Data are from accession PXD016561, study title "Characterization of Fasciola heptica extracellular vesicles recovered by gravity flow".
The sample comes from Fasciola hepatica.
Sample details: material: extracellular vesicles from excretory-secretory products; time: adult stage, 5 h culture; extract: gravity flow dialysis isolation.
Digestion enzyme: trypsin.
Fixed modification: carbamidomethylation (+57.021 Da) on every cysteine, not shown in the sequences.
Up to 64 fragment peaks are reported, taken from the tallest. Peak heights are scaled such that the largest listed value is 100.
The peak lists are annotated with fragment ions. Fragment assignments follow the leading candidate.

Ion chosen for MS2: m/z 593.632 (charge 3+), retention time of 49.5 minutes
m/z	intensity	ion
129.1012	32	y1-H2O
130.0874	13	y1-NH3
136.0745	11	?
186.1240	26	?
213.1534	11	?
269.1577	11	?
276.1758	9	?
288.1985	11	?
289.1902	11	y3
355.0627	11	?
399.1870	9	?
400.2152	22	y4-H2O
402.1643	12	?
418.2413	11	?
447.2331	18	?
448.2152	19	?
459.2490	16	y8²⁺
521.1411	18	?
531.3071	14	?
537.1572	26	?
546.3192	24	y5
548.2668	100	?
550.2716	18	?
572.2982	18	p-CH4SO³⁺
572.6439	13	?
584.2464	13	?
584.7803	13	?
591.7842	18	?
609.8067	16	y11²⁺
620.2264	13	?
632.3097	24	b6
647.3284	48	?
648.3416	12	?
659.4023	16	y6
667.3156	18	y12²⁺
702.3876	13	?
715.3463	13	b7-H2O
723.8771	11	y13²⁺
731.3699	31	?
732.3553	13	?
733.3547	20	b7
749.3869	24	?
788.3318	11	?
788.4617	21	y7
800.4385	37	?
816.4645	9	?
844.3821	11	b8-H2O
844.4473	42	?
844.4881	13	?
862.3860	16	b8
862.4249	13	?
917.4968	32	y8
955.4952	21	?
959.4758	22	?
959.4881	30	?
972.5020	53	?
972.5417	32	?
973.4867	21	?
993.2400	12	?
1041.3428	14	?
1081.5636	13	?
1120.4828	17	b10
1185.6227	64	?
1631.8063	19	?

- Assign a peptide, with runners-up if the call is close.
  M[Oxidation]GKLDATEEEIKEAAK
Estimated confidence: 99%

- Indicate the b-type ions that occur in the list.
  b6, b7, b8 and b10.

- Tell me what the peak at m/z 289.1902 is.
  The peak at m/z 289.1902 belongs to y3, i.e. the last 3 residues (AAK), charge 1+.